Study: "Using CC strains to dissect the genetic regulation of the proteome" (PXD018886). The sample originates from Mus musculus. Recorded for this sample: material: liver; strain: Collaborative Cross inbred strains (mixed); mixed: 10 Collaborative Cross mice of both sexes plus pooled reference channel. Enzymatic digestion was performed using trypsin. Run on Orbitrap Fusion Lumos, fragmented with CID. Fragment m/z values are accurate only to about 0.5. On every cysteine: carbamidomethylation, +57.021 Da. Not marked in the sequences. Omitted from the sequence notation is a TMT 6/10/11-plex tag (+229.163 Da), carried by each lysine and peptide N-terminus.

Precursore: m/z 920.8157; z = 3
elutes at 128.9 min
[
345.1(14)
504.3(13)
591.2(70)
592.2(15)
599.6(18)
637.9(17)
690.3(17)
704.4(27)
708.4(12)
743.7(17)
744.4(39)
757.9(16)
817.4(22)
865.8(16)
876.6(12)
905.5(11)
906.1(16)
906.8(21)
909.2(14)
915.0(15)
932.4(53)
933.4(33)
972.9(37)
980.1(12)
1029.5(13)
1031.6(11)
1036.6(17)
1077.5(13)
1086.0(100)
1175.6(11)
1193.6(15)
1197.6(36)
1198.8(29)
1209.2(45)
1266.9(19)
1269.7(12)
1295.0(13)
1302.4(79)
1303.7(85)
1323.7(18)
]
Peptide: no reliable match
Precursor neutral mass: 2759.425 Da